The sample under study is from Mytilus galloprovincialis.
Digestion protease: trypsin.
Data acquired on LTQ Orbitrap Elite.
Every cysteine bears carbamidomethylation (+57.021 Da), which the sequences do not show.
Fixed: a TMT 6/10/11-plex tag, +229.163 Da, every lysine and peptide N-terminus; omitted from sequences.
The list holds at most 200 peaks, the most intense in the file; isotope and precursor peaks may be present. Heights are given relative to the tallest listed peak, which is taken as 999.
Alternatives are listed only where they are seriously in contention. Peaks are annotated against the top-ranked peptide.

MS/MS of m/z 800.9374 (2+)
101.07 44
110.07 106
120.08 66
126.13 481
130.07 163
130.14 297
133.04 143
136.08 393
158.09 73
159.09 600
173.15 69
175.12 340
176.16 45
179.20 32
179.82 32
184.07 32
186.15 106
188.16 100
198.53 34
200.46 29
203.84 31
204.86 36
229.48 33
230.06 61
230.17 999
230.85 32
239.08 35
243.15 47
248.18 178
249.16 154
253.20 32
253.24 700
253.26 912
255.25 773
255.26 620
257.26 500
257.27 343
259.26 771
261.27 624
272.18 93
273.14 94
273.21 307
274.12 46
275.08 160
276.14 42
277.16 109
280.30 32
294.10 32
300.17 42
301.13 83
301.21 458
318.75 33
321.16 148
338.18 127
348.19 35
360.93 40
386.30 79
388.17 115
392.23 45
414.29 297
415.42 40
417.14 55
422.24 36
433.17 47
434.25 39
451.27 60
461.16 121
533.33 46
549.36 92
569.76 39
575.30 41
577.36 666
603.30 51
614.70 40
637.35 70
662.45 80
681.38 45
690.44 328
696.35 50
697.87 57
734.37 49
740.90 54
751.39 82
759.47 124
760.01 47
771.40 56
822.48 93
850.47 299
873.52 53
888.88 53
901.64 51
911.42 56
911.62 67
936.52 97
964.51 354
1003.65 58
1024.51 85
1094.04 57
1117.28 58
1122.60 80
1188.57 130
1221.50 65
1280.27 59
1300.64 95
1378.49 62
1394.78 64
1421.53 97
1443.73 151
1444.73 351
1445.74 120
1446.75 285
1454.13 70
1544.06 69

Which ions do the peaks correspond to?
reporter ion at 126.13, reporter ion at 130.14, imm C(cam) at 133.04, imm Y at 136.08, y(1)-NH3 at 158.09, imm W at 159.09, y(1) at 175.12, tag ion at 230.17, a(1) at 273.21, b(1) at 301.21, y(2)-NH3 at 321.16, y(2) at 338.18, a(2) at 386.30, int(LCN) at 388.17, b(2) at 414.29, y(3)-NH3 at 434.25, y(3) at 451.27, int(CNW) at 461.16, a(3) at 549.36, b(3) at 577.36, y(4) at 637.35, a(4) at 662.45, b(4) at 690.44, y(5)-NH3 at 734.37, y(5) at 751.39, a(5) at 822.48, b(5) at 850.47, y(6) at 911.42, a(6) at 936.52, b(6) at 964.51, y(7) at 1024.51

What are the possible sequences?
{"ALYLCNWIYR": 0.99}